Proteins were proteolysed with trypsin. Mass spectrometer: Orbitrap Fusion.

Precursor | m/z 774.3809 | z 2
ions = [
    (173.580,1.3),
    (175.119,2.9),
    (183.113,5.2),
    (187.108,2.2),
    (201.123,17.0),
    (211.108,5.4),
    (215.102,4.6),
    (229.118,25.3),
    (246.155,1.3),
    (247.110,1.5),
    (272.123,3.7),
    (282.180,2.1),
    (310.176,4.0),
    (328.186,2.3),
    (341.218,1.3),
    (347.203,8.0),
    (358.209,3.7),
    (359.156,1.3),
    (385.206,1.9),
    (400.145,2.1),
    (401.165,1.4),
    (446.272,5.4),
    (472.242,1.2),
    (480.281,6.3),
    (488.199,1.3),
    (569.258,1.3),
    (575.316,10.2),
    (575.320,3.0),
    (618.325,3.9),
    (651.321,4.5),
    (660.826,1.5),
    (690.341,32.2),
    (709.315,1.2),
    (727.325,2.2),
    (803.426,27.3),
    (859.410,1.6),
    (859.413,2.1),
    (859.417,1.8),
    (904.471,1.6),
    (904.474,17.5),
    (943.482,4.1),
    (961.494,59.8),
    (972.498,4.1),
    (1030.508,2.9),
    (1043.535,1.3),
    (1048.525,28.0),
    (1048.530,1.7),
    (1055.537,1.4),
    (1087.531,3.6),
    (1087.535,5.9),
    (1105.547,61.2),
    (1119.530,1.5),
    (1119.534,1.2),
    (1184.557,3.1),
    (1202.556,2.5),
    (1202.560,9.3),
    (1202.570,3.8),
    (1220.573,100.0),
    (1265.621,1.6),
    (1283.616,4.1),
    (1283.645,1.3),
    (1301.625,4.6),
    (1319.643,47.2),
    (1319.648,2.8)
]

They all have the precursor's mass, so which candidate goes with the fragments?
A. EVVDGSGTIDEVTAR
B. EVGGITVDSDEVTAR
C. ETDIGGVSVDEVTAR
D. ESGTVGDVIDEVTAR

A

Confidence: very strong
Labelled peaks: {"175.119": "y1", "187.108": "int. VD-CO", "201.123": "a2", "211.108": "b2-H2O", "215.102": "int. VD", "229.118": "b2", "246.155": "y2", "272.123": "int. VDG", "310.176": "b3-H2O", "328.186": "b3", "347.203": "y3", "359.156": "int. VDGS", "446.272": "y4", "472.242": "y9-H2O++", "569.258": "b6-H2O", "575.316": "y5", "651.321": "y13-H2O++", "690.341": "y6", "727.325": "b8-H2O", "803.426": "y7", "904.474": "y8", "943.482": "y9-H2O", "961.494": "y9", "1030.508": "y10-H2O", "1048.525": "y10", "1087.535": "y11-H2O", "1105.547": "y11", "1202.570": "y12-H2O", "1220.573": "y12", "1301.625": "y13-H2O", "1319.643": "y13"}